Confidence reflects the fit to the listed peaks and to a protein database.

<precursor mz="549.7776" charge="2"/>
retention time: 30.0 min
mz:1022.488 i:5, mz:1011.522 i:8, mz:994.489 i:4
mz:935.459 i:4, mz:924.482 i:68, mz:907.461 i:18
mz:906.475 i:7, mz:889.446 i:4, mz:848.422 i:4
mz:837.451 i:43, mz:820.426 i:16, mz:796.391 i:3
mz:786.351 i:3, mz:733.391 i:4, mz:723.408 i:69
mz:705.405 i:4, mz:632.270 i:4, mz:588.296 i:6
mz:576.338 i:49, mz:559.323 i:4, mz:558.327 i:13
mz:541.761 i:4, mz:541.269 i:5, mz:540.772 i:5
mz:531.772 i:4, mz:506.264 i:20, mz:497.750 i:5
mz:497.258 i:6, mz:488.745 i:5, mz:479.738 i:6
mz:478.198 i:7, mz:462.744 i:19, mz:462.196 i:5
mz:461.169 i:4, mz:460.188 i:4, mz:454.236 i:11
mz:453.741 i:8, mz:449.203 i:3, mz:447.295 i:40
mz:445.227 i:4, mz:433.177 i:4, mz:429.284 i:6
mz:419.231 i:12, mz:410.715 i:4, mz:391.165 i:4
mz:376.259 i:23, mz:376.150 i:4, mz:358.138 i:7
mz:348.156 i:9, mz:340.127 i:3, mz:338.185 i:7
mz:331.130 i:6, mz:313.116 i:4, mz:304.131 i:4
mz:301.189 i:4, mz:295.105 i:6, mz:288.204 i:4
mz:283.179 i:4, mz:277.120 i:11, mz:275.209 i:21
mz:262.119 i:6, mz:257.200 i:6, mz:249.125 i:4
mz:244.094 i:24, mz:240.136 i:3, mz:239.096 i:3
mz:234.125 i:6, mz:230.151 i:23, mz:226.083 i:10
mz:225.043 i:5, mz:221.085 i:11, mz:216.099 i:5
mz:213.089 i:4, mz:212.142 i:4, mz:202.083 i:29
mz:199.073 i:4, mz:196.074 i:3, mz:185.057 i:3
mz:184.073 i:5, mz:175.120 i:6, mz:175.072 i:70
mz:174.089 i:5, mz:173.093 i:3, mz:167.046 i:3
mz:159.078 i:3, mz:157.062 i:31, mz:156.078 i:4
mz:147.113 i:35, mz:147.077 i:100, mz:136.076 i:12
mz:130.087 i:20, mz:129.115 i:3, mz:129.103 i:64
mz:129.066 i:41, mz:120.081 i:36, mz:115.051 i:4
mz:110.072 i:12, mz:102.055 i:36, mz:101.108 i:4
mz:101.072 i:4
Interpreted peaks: [(147.113, "y1 +K"), (275.209, "y2 +K"), (376.259, "y3 +T"), (447.295, "y4 +A"), (576.338, "y5 +E"), (723.408, "y6 +F"), (837.451, "y7 +N"), (419.231, "y7++"), (924.482, "y8 +S"), (462.744, "y8++"), (1011.522, "y9 +S"), (506.264, "y9++"), (175.072, "b2 +SS"), (376.150, "b4 +SN"), (129.103, "y1-H2O"), (130.087, "y1-NH3"), (257.200, "y2-H2O"), (429.284, "y4-H2O"), (558.327, "y5-H2O"), (705.405, "y6-H2O"), (820.426, "y7-NH3"), (410.715, "y7-NH3++"), (906.475, "y8-H2O"), (907.461, "y8-NH3"), (453.741, "y8-H2O++"), (454.236, "y8-NH3++"), (994.489, "y9-NH3"), (497.258, "y9-H2O++"), (497.750, "y9-NH3++"), (157.062, "b2-H2O"), (244.094, "b3-H2O"), (358.138, "b4-H2O"), (147.077, "a2"), (348.156, "a4"), (540.772, "precursor-H2O++"), (541.269, "precursor-NH3++"), (173.093, "int. AT"), (174.089, "int. SN-CO"), (184.073, "int. SN-H2O"), (202.083, "int. SN"), (212.142, "int. TK-H2O"), (230.151, "int. TK"), (234.125, "int. NF-CO"), (249.125, "int. FE-CO"), (262.119, "int. NF"), (277.120, "int. FE"), (283.179, "int. ATK-H2O"), (301.189, "int. ATK"), (391.165, "int. NFE"), (449.203, "int. FEAT"), (478.198, "int. SNFE"), (101.108, "imm K"), (102.055, "imm E"), (120.081, "imm F")]
Call: SSSNFEATKK
Confidence: very high, 99%
Mods: none; Elemental formula: C46H75N13O18; Calculated mass: 1097.5353 Da; Precursor error: +4.9 ppm; Explained intensity: 80%; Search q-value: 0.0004; Source protein: Cytochrome b-c1 complex subunit 1, mitochondrial (COR1, P07256); Protein positions: 133-142; Organism: Saccharomyces cerevisiae; Precursor neutral mass: 1097.541 Da; Stretches of unproven order: none

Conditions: The specimen is from Saccharomyces cerevisiae. The enzyme used for digestion was trypsin. Note that fragmentation was by HCD.